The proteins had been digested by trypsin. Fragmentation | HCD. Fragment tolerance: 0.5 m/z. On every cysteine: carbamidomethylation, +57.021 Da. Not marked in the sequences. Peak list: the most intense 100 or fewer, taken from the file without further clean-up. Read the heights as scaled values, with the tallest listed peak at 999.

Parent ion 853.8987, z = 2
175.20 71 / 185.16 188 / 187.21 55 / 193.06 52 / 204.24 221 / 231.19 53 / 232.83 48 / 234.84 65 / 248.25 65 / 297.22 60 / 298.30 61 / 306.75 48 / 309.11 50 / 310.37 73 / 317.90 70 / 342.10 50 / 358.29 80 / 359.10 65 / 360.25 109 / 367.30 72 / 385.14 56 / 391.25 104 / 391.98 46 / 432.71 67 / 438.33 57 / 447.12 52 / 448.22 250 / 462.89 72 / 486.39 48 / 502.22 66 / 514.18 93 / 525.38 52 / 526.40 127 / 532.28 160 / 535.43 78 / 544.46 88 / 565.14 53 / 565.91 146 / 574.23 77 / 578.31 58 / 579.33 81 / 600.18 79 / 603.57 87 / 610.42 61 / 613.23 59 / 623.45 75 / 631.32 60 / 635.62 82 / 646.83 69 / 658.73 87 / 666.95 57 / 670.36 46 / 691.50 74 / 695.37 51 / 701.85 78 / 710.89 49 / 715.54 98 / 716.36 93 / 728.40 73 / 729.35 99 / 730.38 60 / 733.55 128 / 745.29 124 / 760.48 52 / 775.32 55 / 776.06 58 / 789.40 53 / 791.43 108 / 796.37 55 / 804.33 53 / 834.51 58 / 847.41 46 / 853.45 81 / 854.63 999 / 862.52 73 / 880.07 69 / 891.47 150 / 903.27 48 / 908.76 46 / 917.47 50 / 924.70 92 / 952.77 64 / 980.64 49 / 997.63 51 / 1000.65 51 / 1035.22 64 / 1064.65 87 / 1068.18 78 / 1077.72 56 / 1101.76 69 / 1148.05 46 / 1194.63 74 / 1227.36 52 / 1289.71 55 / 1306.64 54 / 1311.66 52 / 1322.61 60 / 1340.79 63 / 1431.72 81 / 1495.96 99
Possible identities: {"KGEGEEVSFTEFYGK": "99%"}
PTMs: none
Chemical formula: C77H111N17O27
Mass error: -0.4 ppm
Bonds covered: 7 of 14
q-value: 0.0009
Protein's organism: Deinococcus radiodurans
Order not fixed by the main ion series: K1-E6, F9-T10, G14-K15
Peak identities: 204.24 is y2, 891.47 is y7, 729.35 is b7, 514.18 is y4, 1064.65 is b10, 367.30 is y3, 1340.79 is b12, 298.30 is b3-NH3, 297.22 is b3-H2O, 1322.61 is b12-H2O, 730.38 is b7 iso1, 613.23 is b6-NH3, 1077.72 is y9, 187.21 is y2-NH3